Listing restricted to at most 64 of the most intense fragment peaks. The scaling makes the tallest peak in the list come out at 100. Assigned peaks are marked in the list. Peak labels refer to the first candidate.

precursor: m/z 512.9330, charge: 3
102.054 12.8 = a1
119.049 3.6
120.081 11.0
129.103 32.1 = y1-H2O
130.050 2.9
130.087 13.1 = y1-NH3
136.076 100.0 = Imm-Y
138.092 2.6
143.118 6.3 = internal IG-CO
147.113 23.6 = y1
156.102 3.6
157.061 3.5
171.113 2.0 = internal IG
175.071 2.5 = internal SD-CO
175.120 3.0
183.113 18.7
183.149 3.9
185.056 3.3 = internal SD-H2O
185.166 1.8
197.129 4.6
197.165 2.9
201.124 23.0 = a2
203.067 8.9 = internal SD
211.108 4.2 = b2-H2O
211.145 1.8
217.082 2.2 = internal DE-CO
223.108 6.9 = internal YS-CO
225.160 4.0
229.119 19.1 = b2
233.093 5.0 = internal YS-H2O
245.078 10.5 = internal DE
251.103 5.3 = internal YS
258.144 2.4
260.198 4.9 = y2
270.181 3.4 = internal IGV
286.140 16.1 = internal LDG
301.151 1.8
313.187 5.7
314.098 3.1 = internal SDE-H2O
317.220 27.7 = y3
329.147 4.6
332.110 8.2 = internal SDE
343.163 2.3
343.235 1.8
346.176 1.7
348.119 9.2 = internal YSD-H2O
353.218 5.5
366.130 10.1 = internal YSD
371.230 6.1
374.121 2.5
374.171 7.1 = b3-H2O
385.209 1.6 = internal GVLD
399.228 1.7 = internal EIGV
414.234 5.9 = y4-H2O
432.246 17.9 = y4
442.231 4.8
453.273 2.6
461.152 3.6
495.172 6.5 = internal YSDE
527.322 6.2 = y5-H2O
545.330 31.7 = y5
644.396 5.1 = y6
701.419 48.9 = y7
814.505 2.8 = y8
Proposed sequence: EVYSDEIGVLDGIK, secure
Monoisotopic mass: 1535.7719 Da
Intensity explained: 81%
Bond coverage: 9 of 13
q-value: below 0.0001
Precursor neutral mass: 1535.777 Da

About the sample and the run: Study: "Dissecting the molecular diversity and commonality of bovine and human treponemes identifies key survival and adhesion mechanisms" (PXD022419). Sample details: material: cell pellet. Cleavage enzyme: trypsin. Spectrometer: Q Exactive.